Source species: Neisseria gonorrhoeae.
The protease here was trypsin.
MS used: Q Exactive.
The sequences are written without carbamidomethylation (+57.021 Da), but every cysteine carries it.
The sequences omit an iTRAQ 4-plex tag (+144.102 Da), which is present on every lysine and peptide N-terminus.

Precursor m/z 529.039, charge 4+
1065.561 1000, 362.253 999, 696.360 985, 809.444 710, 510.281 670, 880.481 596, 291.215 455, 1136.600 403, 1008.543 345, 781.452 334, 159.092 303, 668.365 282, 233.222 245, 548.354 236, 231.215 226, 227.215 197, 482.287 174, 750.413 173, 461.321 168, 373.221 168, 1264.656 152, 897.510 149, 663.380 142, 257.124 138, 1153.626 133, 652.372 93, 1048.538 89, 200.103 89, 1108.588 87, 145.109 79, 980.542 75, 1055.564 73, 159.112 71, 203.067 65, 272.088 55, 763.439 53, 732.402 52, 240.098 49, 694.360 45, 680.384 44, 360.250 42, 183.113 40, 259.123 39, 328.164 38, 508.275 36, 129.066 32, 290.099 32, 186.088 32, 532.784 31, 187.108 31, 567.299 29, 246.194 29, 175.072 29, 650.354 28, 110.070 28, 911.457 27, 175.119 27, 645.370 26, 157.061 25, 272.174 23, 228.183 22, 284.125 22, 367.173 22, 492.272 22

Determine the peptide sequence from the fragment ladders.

The precursor ion (m/z 529.039, charge 4+) has a neutral mass of 2112.127 Da.

y ions, from the C-terminus, starting at water plus a proton (19.018):
y1 291.215: +272.197 = K(+144.10)
y2 362.253: +71.038 = A
y3 461.321: +99.068 = V
y4 548.354: +87.033 = S
y5 663.380: +115.026 = D
y6 750.413: +87.033 = S
Last y ion to whole peptide (MH+): 1362.72 = unidentified residues

b series from the N-terminal end, starting value H+ (1.007):
b2 373.221: +372.214 = a gap consistent with D + L/I, or E + V, or M + P, after taking off the terminal +144.10
b3 510.281: +137.060 = H
b4 696.360: +186.079 = W
b5 809.444: +113.084 = L/I
b6 880.481: +71.037 = A
b7 1008.543: +128.062 = Q
b8 1065.561: +57.018 = G
b9 1136.600: +71.039 = A
b10 1264.656: +128.056 = Q

The complement of y 750.413 lies 99.07 from b 1264.656: V

Reading, N- to C-terminus: [gap 372.214]HWLAQGAQVSDSVAK (unresolved stretches are given as masses). L stands for leucine or isoleucine, which have the same mass.

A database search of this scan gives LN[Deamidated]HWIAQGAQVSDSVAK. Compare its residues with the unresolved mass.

Gap 372.214 -> [iTRAQ4plex]-LN[Deamidated] (372.213)
The peptide's calculated mass is 2112.121 Da.

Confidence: 98%
Marked peaks:
H immonium 110.070
internal GA 129.066
intact tag 145.109
W immonium 159.092
internal VS-CO 159.112
internal SD-CO 175.072
internal QG 186.088
internal VS 187.108
internal AQ 200.103
internal SD 203.067
internal AQG 257.124
internal SDS-H2O 272.088
internal SDS 290.099
y1 291.215
internal AQGA 328.164
y2 362.253
b2 373.221
y3 461.321
a3 482.287
b3-H2O 492.272
b3 510.281
y4 548.354
y5-H2O 645.370
y5 663.380
a4 668.365
b4 696.360
y6-H2O 732.402
y6 750.413
a5 781.452
b5 809.444
b6 880.481
a7 980.542
b7 1008.543
b8-NH3 1048.538
b8 1065.561
b9 1136.600
b10 1264.656